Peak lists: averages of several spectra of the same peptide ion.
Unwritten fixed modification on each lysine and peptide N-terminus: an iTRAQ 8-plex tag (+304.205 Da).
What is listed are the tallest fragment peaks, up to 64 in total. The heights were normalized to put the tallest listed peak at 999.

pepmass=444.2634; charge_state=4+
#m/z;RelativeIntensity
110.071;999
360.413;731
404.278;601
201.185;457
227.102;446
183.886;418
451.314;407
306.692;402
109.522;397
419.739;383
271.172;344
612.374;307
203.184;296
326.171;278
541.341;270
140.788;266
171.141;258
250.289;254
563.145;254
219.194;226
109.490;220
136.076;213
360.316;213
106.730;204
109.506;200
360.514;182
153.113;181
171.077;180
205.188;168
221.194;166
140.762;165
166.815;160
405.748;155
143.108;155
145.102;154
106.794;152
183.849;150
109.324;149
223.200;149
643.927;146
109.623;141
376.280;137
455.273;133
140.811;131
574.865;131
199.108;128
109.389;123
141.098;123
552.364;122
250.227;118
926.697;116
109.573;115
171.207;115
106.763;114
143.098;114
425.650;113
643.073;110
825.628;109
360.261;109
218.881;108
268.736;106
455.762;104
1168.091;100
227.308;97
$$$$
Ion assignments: 451.314 y1+, 552.364 y2+, 404.278 b1+, 541.341 b2+, 271.172 b2++, 612.374 b3+, 306.692 b3++, 419.739 b5++, 376.280 a1+, 326.171 int. PEV, 110.071 immonium H
Call: VHAPEVAVDTK [firm, 99%]
Calculated mass: 1773.0246 Da
Taxon: Arabidopsis thaliana
Order not shown by the fragments: P4-E5, V6-D9

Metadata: Source species: Arabidopsis thaliana. Precursor fragmentation: HCD.